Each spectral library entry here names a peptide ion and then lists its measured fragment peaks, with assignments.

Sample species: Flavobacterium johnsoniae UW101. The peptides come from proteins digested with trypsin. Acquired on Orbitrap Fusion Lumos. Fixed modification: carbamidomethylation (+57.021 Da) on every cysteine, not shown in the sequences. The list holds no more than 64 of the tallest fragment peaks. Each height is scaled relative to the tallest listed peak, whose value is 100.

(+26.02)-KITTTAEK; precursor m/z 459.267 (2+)
102.054 = 32 [E immonium] / 110.071 = 6 / 110.096 = 29 / 127.122 = 43 [a1] / 129.066 = 7 / 129.102 = 97 [y1-H2O] / 130.086 = 59 [y1-NH3] / 147.112 = 96 [y1] / 155.117 = 68 [b1] / 166.053 = 39
166.060 = 8 / 169.060 = 9 / 173.091 = 7 [TA internal] / 174.055 = 7 / 175.118 = 18 / 186.087 = 15 / 195.149 = 12 / 197.164 = 7 / 203.102 = 6 [TT internal] / 215.139 = 13 [IT internal]
223.180 = 22 / 234.123 = 6 / 240.134 = 18 / 240.205 = 10 [a2] / 251.150 = 12 / 251.174 = 10 [b2-NH3] / 258.144 = 38 [y2-H2O] / 268.202 = 15 [b2] / 276.155 = 24 [y2] / 286.139 = 9
347.191 = 22 [y3] / 352.222 = 6 [b3-NH3] / 357.177 = 15 / 385.255 = 48 / 390.209 = 8 / 421.731 = 6 / 437.749 = 16 / 441.748 = 8 / 448.239 = 10 [y4] / 450.755 = 100 [parent-NH3 2+]
452.285 = 7 [b4-H2O] / 513.349 = 14 / 535.322 = 11 / 536.307 = 25 / 549.285 = 7 [y5] / 553.332 = 17 [b5-H2O] / 554.321 = 13 [b5-NH3] / 571.344 = 13 [b5] / 597.364 = 6 / 607.345 = 25
621.261 = 6 / 624.370 = 12 [b6-H2O] / 625.364 = 13 / 639.272 = 15 / 642.381 = 24 [b6] / 650.334 = 95 [y6] / 674.334 = 8 / 714.390 = 13 / 731.418 = 19 / 743.424 = 6 [a7]
754.397 = 18 [b7-NH3] / 763.418 = 39 [y7] / 771.423 = 15 [b7] / 789.438 = 6
Probability: 90%

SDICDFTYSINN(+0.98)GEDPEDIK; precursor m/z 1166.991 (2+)
201.123 = 3 [SI internal] / 203.066 = 4 [b2] / 227.102 = 4 [PE internal] / 260.197 = 13 [y2] / 274.122 = 4 [IC internal] / 276.065 = 19 [CD internal] / 298.140 = 5 [b3-H2O] / 305.113 = 2 / 315.167 = 2 [SIN internal] / 316.150 = 10 [b3]
333.177 = 3 / 342.130 = 28 [EDP internal] / 346.140 = 2 [DFT-H2O internal] / 364.151 = 3 [DFT internal] / 375.224 = 9 [y3] / 385.172 = 4 / 389.149 = 10 [DIC internal] / 395.139 = 2 / 417.126 = 3 [N(+0.98)GED internal] / 423.134 = 10 [CDF internal]
427.219 = 7 / 449.167 = 2 / 455.214 = 12 [PEDI internal] / 457.157 = 7 [DPED internal] / 476.181 = 4 [b4] / 504.267 = 2 [y4] / 506.171 = 11 / 524.181 = 5 [CDFT internal] / 531.169 = 8 / 570.242 = 3
573.198 = 4 [b5-H2O] / 583.309 = 5 [y5-H2O] / 591.208 = 6 [b5] / 601.320 = 100 [y5] / 625.194 = 4 / 643.220 = 5 / 669.234 = 3 / 693.258 = 2 / 710.280 = 3 [a6] / 716.347 = 9 [y6]
720.265 = 2 [b6-H2O] / 726.239 = 3 / 731.284 = 3 / 738.277 = 4 [b6] / 756.303 = 4 / 758.250 = 5 / 821.314 = 4 [b7-H2O] / 839.324 = 5 [b7] / 845.388 = 3 [y7] / 872.292 = 7
902.410 = 30 [y8] / 957.378 = 3 / 984.377 = 3 [b8-H2O] / 985.378 = 5 / 1017.437 = 17 [y9] / 1071.408 = 3 [b9-H2O] / 1072.408 = 4 [b9-H2O M+1] / 1113.470 = 2 [y10-H2O] / 1114.457 = 5 [y10-NH3] / 1131.480 = 21 [y10]
1244.563 = 8 [y11] / 1331.595 = 20 [y12] / 1494.657 = 10 [y13] / 1595.704 = 6 [y14]
Probability: 99%

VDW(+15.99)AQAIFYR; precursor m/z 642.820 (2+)
117.077 = 14 / 120.080 = 16 [F immonium] / 123.755 = 12 / 136.529 = 16 / 140.774 = 16 / 143.457 = 14 / 151.021 = 18 / 169.097 = 24 / 169.921 = 16 / 172.816 = 17
175.086 = 63 / 197.160 = 19 / 203.107 = 17 / 217.081 = 20 / 217.165 = 22 / 220.627 = 18 / 222.012 = 20 / 274.999 = 19 / 315.217 = 21 / 338.182 = 24 [y2]
362.357 = 19 / 365.789 = 20 / 372.109 = 17 / 417.178 = 25 [b3] / 485.249 = 29 [y3] / 526.765 = 26 / 527.269 = 42 [y8-NH3 2+] / 583.904 = 19 / 598.334 = 28 [y4] / 599.582 = 22
619.466 = 20 / 665.801 = 25 / 669.372 = 48 [y5] / 797.428 = 73 [y6] / 868.467 = 100 [y7] / 1070.545 = 29 [y8] / 1185.564 = 40 [y9]
Probability: 90%

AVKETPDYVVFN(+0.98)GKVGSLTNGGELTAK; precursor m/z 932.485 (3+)
171.112 = 17 [b2] / 185.092 = 10 [PD-CO internal] / 185.128 = 13 / 186.123 = 30 [GK internal] / 195.112 = 10 / 213.087 = 52 [PD internal] / 218.149 = 34 [y2] / 240.134 = 37 [KE-H2O internal] / 258.145 = 16 [KE internal] / 283.139 = 20
299.207 = 14 [b3] / 319.197 = 46 [y3] / 323.171 = 11 / 341.181 = 19 [KET-H2O internal] / 359.192 = 25 [KET internal] / 376.150 = 80 [PDY internal] / 385.208 = 14 / 410.239 = 32 [b4-H2O] / 428.250 = 56 [b4] / 430.158 = 13
432.281 = 31 [y4] / 447.223 = 37 / 458.226 = 11 / 475.218 = 62 [PDYV internal] / 477.198 = 13 [TPDY internal] / 511.287 = 16 [b5-H2O] / 529.297 = 30 [b5] / 546.290 = 13 / 547.289 = 16 / 574.286 = 26 [PDYVV internal]
576.263 = 10 / 618.347 = 17 [y6] / 675.366 = 50 [y7] / 687.295 = 11 / 698.357 = 10 / 789.408 = 13 [y8] / 790.395 = 26 / 833.404 = 21 / 836.379 = 19 / 872.449 = 10 [y9-H2O]
890.458 = 36 [y9] / 891.448 = 29 / 896.966 = 12 [b17 2+] / 904.432 = 13 [b8] / 1003.516 = 25 [b9] / 1021.502 = 11 / 1090.575 = 26 [y11] / 1102.570 = 29 [b10] / 1119.585 = 10 / 1120.575 = 16
1130.574 = 17 [y12-NH3] / 1134.080 = 19 [y22 2+] / 1147.593 = 100 [y12] / 1184.612 = 11 [y23 2+] / 1185.097 = 16 / 1228.649 = 11 [y13-H2O] / 1246.658 = 53 [y13] / 1249.636 = 21 [b11] / 1431.774 = 27 [y15] / 1432.776 = 28 [y15 M+1]
1546.800 = 25 [y16] / 1693.875 = 30 [y17] / 1792.939 = 18 / 1793.939 = 23
Probability: 98%